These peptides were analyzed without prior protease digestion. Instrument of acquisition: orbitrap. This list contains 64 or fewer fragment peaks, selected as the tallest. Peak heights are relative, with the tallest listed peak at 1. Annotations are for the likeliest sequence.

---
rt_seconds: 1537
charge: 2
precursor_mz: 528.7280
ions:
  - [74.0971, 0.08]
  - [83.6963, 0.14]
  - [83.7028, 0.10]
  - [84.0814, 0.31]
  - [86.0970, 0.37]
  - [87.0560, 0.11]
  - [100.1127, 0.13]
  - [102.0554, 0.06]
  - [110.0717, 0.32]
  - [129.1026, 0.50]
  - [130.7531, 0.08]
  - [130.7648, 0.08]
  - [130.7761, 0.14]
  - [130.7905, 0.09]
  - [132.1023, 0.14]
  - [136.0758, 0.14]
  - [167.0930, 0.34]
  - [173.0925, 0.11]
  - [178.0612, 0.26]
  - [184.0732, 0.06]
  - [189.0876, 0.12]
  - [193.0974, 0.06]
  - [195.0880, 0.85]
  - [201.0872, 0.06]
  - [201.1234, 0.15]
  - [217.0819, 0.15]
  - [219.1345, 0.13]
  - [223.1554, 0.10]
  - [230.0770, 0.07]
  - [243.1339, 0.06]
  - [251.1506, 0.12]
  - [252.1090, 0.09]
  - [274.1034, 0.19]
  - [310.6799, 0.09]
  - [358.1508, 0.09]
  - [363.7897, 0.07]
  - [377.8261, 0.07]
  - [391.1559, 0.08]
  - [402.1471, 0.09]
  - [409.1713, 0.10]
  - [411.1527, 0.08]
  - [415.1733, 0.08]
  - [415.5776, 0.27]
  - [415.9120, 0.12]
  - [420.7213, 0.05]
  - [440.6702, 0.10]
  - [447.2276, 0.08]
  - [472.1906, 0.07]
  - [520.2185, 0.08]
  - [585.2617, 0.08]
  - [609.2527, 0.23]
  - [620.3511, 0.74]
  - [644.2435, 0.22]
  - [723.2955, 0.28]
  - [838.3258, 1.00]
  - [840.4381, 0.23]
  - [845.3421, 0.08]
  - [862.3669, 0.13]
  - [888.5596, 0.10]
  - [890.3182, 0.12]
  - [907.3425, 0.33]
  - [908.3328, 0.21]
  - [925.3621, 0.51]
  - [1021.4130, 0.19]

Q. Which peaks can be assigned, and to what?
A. 86.0970: imm(L/I); 87.0560: imm(N); 110.0717: imm(H); 132.1023: y1; 136.0758: imm(Y); 167.0930: a2; 195.0880: b2; 201.1234: y2-H2O; 219.1345: y2; 230.0770: internal-ND; 252.1090: internal-NH; 358.1508: b3; 411.1527: b7-NH3++; 415.1733: internal-HYN; 472.1906: b4; 520.2185: p-NH3++; 585.2617: y5; 609.2527: b5; 723.2955: b6; 838.3258: b7; 845.3421: y7-NH3; 862.3669: y7; 907.3425: b8-H2O; 908.3328: b8-NH3; 925.3621: b8

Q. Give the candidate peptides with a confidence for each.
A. GHYNHNDSL (near certain, 99%)

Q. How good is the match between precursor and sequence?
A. The calculated m/z comes out at 528.7283, for an error of -0.6 ppm.